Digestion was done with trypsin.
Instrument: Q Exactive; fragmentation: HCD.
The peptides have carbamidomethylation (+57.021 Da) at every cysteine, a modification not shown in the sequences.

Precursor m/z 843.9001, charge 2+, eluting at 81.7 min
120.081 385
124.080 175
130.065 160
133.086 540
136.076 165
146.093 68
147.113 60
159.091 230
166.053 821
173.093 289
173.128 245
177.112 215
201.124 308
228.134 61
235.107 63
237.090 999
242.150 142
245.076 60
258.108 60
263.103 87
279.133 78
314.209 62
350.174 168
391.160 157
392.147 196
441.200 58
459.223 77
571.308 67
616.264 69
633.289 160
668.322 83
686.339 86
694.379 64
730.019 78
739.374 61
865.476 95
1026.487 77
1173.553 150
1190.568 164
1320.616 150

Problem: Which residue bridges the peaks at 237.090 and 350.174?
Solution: It works out to 113.084, which fits leucine or isoleucine (L/I) (residue mass 113.084).

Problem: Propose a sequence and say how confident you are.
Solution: SLIQEDIFDEFLAM(ox)
P(correct): 0.99
Other possibilities: none

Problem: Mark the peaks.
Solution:
237.09,y2+
166.05,y1+
120.08,imm. F
201.12,b2+
173.09,y2-CH4SO+
173.13,a2+
392.15,internal-FDE
350.17,y3+
1190.57,b10+
242.15,internal-IQ
263.10,internal-FD
686.34,b6+
668.32,b6-H2O+
571.31,b5+
235.11,internal-FD-CO
314.21,b3+
258.11,internal-QE
245.08,internal-ED